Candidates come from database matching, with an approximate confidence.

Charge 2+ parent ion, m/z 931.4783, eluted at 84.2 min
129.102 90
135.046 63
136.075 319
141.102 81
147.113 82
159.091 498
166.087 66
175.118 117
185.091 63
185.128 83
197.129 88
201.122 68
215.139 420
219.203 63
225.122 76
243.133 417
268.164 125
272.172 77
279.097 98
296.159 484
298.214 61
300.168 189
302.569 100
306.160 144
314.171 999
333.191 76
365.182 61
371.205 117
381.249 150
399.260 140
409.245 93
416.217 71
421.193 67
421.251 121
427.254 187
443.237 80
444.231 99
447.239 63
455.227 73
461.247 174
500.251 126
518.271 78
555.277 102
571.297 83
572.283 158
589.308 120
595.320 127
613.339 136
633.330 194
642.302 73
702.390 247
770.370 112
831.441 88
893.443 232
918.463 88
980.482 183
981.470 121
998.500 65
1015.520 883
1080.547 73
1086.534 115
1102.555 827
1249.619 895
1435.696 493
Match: EIALWFSPSELQQWK 99%
Modified residues: none
Molecular formula: C89H128N20O24
Monoisotopic mass: 1860.9410 Da
Precursor error: +0.5 ppm
Protein: Nucleoside diphosphate kinase (ASPBRDRAFT_57053, A0A1L9UCF2)
Interpreted peaks: 147.113 y1 +K; 333.191 y2 +W; 461.247 y3 +Q; 589.308 y4 +Q; 702.390 y5 +L; 831.441 y6 +E; 918.463 y7 +S; 1015.520 y8 +P; 1102.555 y9 +S; 1249.619 y10 +F; 1435.696 y11 +W; 243.133 b2 +EI; 314.171 b3 +A; 427.254 b4 +L; 613.339 b5 +W; 129.102 y1-H2O; 443.237 y3-H2O; 571.297 y4-H2O; 572.283 y4-NH3; 998.500 y8-NH3; 225.122 b2-H2O; 296.159 b3-H2O; 409.245 b4-H2O; 595.320 b5-H2O; 215.139 a2; 399.260 a4; 185.091 int. SP; 185.128 int. IA; 298.214 int. IAL; 300.168 int. LW; 371.205 int. ALW; 447.239 int. LWF; 555.277 int. PSELQ; 159.091 immonium W

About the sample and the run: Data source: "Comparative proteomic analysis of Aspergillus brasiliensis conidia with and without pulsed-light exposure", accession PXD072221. Origin (species): Aspergillus brasiliensis CBS 101740. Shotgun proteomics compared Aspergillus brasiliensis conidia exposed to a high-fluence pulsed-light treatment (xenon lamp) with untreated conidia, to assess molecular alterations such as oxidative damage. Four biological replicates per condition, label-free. Recorded for this sample: strain: CBS 101740; material: conidia; treatment: pulsed light; dose: 1.24 J/cm2. Protein cleavage by trypsin. Spectrometer: Q Exactive HF.